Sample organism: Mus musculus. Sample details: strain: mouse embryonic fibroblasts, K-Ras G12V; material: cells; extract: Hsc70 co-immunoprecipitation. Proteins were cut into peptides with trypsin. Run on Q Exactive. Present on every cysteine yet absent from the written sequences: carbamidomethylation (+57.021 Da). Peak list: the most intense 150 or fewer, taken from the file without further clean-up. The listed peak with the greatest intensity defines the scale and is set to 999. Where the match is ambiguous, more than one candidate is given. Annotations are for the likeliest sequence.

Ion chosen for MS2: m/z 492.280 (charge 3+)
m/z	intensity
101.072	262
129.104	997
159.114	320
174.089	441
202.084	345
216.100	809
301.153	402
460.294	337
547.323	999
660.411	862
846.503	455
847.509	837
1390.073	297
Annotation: 460.294 (y5); 547.323 (y6 +S); 660.411 (y7 +L); 846.503 (y9 +SV); 202.084 (b2 +NS); 301.153 (b3 +V); 129.104 (y1-H2O); 174.089 (a2); 216.100 (int. SQ); 101.072 (immonium Q)
Interpretation: NSVSQISVLSGGKAK [90%]
Formula: C62H111N19O22
Monoisotopic mass: 1473.8151 Da
Share of listed intensity explained: 80%
Backbone bonds with an ion: 6 of 14
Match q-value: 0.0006
Precursor neutral mass: 1473.818 Da